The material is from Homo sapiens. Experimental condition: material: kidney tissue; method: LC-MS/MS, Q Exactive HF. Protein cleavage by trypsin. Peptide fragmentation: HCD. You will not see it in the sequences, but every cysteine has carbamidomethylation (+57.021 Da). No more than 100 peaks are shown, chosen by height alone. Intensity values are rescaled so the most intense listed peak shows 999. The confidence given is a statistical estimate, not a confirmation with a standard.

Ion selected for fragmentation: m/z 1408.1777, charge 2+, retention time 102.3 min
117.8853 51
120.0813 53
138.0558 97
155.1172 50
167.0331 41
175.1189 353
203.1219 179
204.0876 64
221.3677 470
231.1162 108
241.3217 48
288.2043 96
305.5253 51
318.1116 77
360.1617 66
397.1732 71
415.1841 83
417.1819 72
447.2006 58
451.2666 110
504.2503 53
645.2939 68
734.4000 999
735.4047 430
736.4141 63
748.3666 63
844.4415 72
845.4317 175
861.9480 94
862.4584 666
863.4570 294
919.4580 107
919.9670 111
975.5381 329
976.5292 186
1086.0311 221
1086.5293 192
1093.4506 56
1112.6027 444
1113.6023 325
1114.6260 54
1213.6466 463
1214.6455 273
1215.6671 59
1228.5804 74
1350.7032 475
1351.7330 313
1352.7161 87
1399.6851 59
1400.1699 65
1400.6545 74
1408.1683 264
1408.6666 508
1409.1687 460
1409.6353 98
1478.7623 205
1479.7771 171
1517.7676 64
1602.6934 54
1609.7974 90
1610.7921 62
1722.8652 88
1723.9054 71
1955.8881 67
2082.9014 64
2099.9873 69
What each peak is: {"120.08": "imm F", "175.12": "y(1)+", "203.12": "a(2)+", "231.12": "b(2)+", "288.20": "y(2)+", "318.11": "internal MEG", "360.16": "b(3)+", "415.18": "internal EGLD", "417.18": "b(4)+", "447.20": "internal PWY", "451.27": "y(3)+", "645.29": "b(6)+", "734.40": "y(5)+", "735.40": "y(5)+ iso1", "736.41": "y(5)+ iso2", "845.43": "y(6)-NH3+", "861.95": "y(13)++", "862.46": "y(6)+", "863.46": "y(6)+ iso1", "919.46": "y(14)++", "919.97": "y(14)++ iso1", "975.54": "y(7)+", "1086.03": "y(17)++", "1086.53": "y(17)++ iso1", "1093.45": "b(10)+", "1112.60": "y(8)+", "1113.60": "y(8)+ iso1", "1213.65": "y(9)+", "1214.65": "y(9)+ iso1", "1228.58": "y(20)++", "1350.70": "y(10)+", "1408.17": "precursor++", "1408.67": "precursor++ iso1", "1409.17": "precursor++ iso2", "1478.76": "y(11)+", "1479.78": "y(11)+ iso1", "1602.69": "b(14)+", "1609.80": "y(12)+", "1610.79": "y(12)+ iso1", "1722.87": "y(13)+", "2099.99": "y(16)+"}
Putative peptide: VMEGLDAFDDLMQHTHIQPWYLR
Chance of being right: 99%
PTMs: none | Calculated mass: 2814.3258 Da | From protein: Prostaglandin E synthase 2 (PTGES2, Q9H7Z7) | Residues whose order the peaks leave open: V1-M2, L5-D6, F8-D9, P19-W20